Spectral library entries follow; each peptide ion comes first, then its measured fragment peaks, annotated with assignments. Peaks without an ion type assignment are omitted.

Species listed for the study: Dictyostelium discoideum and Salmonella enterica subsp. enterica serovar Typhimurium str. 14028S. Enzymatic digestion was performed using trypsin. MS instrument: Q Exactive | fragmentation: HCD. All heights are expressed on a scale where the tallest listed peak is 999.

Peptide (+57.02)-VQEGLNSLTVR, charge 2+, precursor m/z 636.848
pico 1116.604 intens. 189 y10; pico 1099.561 intens. 137 y10-NH3; pico 988.541 intens. 525 y9; pico 970.521 intens. 33 y9-H2O; pico 859.495 intens. 359 y8; pico 689.390 intens. 134 y6;
pico 549.796 intens. 62 y10-H2O++; pico 471.218 intens. 31 b4; pico 414.197 intens. 67 b3; pico 285.155 intens. 199 b2; pico 258.107 intens. 29 internal QE; pico 257.159 intens. 59 a2;
pico 228.134 intens. 35 internal LN; pico 201.123 intens. 30 internal SL; pico 175.119 intens. 117 y1; pico 129.102 intens. 999 a1; pico 101.071 intens. 71 Q immonium
Confidence in the match: fairly confident, 90%

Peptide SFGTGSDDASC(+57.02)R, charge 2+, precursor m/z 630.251
pico 1025.393 intens. 462 y10; pico 1008.364 intens. 36 y10-NH3; pico 1007.382 intens. 104 y10-H2O; pico 968.370 intens. 119 y9; pico 950.353 intens. 14 y9-H2O; pico 867.324 intens. 420 y8;
pico 849.307 intens. 30 y8-H2O; pico 810.303 intens. 143 y7; pico 723.273 intens. 139 y6; pico 608.244 intens. 182 y5; pico 577.725 intens. 42 y11-H2O++; pico 504.195 intens. 166 y10-H2O++;
pico 493.218 intens. 190 y4; pico 476.177 intens. 17 y9-NH3++; pico 475.685 intens. 59 y9-H2O++; pico 432.186 intens. 16 b5-H2O; pico 422.180 intens. 97 y3; pico 393.176 intens. 18 b4;
pico 335.147 intens. 31 y2; pico 292.128 intens. 113 b3; pico 235.107 intens. 242 b2; pico 207.112 intens. 999 a2; pico 175.119 intens. 138 y1; pico 159.076 intens. 120 internal GT;
pico 141.065 intens. 19 internal GT-H2O; pico 131.081 intens. 46 internal GT-CO; pico 120.081 intens. 212 F immonium
Confidence in the match: confident, 99%

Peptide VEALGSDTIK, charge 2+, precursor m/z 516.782
pico 933.488 intens. 146 y9; pico 915.480 intens. 56 y9-H2O; pico 804.443 intens. 753 y8; pico 786.437 intens. 50 y8-H2O; pico 733.406 intens. 279 y7; pico 620.323 intens. 541 y6;
pico 602.310 intens. 38 y6-H2O; pico 563.303 intens. 68 y5; pico 476.274 intens. 49 y4; pico 373.172 intens. 38 internal LGSD; pico 367.204 intens. 45 y7++; pico 361.243 intens. 120 y3;
pico 361.135 intens. 72 internal GSDT; pico 300.154 intens. 368 b3; pico 260.196 intens. 80 y2; pico 258.144 intens. 29 internal LGS; pico 242.149 intens. 32 internal ALG; pico 229.117 intens. 935 b2;
pico 217.081 intens. 38 internal DT; pico 215.138 intens. 105 internal TI; pico 201.123 intens. 999 a2; pico 201.086 intens. 52 internal EA; pico 199.071 intens. 31 internal DT-H2O; pico 197.128 intens. 44 internal TI-H2O;
pico 187.143 intens. 182 internal TI-CO; pico 185.128 intens. 37 internal AL; pico 183.077 intens. 32 internal EA-H2O; pico 173.092 intens. 33 internal EA-CO; pico 171.112 intens. 54 internal LG; pico 157.133 intens. 91 internal AL-CO;
pico 147.112 intens. 183 y1; pico 143.117 intens. 85 internal LG-CO; pico 130.086 intens. 93 y1-NH3; pico 129.102 intens. 168 y1-H2O; pico 102.055 intens. 141 E immonium
Confidence in the match: confident, 99%